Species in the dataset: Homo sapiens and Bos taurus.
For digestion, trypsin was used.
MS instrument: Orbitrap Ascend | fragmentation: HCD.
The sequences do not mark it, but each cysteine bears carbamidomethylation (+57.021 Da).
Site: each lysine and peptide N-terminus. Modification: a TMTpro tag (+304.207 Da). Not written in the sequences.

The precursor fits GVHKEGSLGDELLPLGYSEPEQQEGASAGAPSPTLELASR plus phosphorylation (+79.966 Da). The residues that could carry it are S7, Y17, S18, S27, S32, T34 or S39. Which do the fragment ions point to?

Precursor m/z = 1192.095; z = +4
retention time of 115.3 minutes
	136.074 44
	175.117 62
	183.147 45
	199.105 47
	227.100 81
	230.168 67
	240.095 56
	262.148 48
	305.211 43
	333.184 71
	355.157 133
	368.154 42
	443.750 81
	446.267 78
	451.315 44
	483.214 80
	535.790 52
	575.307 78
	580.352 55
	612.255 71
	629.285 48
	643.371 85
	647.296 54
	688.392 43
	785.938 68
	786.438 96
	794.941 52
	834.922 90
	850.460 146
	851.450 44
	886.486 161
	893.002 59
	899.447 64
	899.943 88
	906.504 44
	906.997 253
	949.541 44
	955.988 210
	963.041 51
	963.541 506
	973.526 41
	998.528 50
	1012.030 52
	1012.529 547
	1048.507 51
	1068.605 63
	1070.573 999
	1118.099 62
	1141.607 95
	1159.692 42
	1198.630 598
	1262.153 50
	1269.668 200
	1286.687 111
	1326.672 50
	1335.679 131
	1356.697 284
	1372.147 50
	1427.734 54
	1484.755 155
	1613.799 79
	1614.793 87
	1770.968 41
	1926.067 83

S7 bears the modification, and the peptide is GVHKEGS[+79.9663]LGDELLPLGYSEPEQQEGASAGAPSPTLELASR. Fits S7, not Y17: b10++ at 834.922, b12++ at 955.988 and b13++ at 1012.529. Agreement with b10++ at 834.922, b12++ at 955.988 and b13++ at 1012.529 is found for S7 but not for S18. The ions b12++ at 955.988, b13++ at 1012.529 and y14 at 1356.697 fit S7 and not S27.

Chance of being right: 99%
Peaks accounted for: 136.07 (immonium Y) | 175.12 (y1) | 199.11 (PT internal) | 227.10 (EP internal) | 262.15 (y2) | 305.21 (tag ion) | 333.18 (y3) | 355.16 (PEQ internal) | 443.75 (y8++) | 446.27 (y4) | 483.21 (PEQQ internal) | 535.79 (y10++) | 575.31 (y5) | 580.35 (b5++) | 612.26 (PEQQE internal) | 643.37 (b7-H3PO4++) | 647.30 (PLGYSE internal) | 688.39 (y6) | 785.94 (b10-H3PO4++) | 786.44 (b10-H3PO4++ M+1) | 834.92 (b10++) | 850.46 (b11-H3PO4++) | 886.49 (y8) | 899.45 (b11++) | 899.94 (b11++ M+1) | 907.00 (b12-H3PO4++) | 955.99 (b12++) | 963.54 (b13-H3PO4++) | 973.53 (y9) | 1012.53 (b13++) | 1048.51 (y21++) | 1068.61 (b15-H3PO4++) | 1070.57 (y10) | 1141.61 (y11) | 1159.69 (b5) | 1198.63 (y12) | 1262.15 (b18-H2O++) | 1269.67 (y13) | 1286.69 (b19-H3PO4++) | 1326.67 (b19-H2O++) | 1335.68 (b19++) | 1356.70 (y14) | 1427.73 (y15) | 1484.76 (y16) | 1613.80 (y17) | 1614.79 (y17 M+1) | 1926.07 (b13-H3PO4)